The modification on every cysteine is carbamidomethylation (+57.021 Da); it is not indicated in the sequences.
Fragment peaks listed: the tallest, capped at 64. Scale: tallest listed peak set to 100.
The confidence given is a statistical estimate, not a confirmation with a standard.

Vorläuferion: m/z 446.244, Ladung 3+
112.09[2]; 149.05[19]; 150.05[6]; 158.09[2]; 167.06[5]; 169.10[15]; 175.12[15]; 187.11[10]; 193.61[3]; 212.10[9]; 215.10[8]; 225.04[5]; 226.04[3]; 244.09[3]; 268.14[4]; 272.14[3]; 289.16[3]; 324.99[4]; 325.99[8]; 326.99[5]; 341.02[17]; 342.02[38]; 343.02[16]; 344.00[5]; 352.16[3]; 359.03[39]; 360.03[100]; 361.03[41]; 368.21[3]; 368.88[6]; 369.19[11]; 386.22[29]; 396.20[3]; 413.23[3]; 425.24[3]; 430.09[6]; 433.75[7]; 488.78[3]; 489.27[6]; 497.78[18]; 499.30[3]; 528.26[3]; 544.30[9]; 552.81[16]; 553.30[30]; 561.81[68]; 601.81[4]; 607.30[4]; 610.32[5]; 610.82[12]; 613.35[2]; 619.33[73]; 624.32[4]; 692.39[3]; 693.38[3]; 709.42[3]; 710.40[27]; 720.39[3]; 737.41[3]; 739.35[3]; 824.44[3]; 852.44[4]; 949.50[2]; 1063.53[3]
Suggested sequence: VDQQRPNIPNR
Assignment confidence: confident, 99%
Mods: none
Calculated monoisotopic mass: 1335.7007 Da
Fragment matches:
619.33: y10^2+
561.81: y9^2+
553.30: y9-17^2+
386.22: y3
710.40: y6
497.78: y8^2+
175.12: y1
610.82: y10-17^2+
369.19: y3-17
187.11: a2
212.10: int(PN)
215.10: b2
433.75: y7^2+
489.27: y8-17^2+
610.32: y10-18^2+
499.30: y4
272.14: y2-17
289.16: y2
244.09: int(DQ)
413.23: int(QQR)
693.38: y6-17
528.26: int(DQQR)
368.21: y3-18
425.24: y7-17^2+
193.61: y3^2+
112.09: imm R-17
613.35: y5
158.09: y1-17

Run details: The sample was sourced from Homo sapiens. Fragmentation = HCD.